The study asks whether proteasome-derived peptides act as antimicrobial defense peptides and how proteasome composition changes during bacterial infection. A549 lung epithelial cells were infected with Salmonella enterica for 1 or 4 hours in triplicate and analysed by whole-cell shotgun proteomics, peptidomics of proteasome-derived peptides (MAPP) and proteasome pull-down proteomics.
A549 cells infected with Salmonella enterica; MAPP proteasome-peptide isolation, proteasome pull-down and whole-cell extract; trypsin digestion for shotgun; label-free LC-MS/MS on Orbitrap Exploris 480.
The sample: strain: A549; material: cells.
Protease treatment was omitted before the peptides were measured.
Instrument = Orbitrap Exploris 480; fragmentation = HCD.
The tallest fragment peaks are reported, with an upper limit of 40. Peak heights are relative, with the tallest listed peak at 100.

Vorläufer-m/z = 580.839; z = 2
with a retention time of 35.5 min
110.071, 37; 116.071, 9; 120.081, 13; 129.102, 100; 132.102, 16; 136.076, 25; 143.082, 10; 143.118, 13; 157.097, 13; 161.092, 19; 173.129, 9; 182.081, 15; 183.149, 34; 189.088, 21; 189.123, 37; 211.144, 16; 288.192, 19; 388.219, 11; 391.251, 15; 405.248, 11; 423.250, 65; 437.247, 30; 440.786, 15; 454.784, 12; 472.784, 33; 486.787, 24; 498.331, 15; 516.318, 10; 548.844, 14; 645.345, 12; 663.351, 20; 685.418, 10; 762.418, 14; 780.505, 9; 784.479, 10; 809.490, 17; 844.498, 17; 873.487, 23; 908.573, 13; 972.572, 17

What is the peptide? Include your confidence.
  STKAKM(+15.99)PIVGL	99%

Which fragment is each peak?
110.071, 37 unassigned; 116.071, 9 unassigned; 120.081, 13 unassigned; 129.102, 100 unassigned; 132.102, 16 y1; 136.076, 25 unassigned; 143.082, 10 unassigned; 143.118, 13 unassigned; 157.097, 13 unassigned; 161.092, 19 a2; 173.129, 9 unassigned; 182.081, 15 unassigned; 183.149, 34 unassigned; 189.088, 21 b2; 189.123, 37 y2; 211.144, 16 unassigned; 288.192, 19 y3; 388.219, 11 b4; 391.251, 15 unassigned; 405.248, 11 unassigned; 423.250, 65 unassigned; 437.247, 30 b8^2; 440.786, 15 unassigned; 454.784, 12 unassigned; 472.784, 33 unassigned; 486.787, 24 b9^2; 498.331, 15 y5; 516.318, 10 b5; 548.844, 14 prec-64^2; 645.345, 12 b6-18; 663.351, 20 b6; 685.418, 10 unassigned; 762.418, 14 unassigned; 780.505, 9 y8-64; 784.479, 10 unassigned; 809.490, 17 b8-64; 844.498, 17 y8; 873.487, 23 b8; 908.573, 13 unassigned; 972.572, 17 unassigned

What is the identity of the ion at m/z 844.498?
m/z 844.498 is labelled y8, which refers to the last 8 residues (AKMPIVGL), charge 1+.

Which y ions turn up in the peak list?
y1, y2, y3, y5 and y8.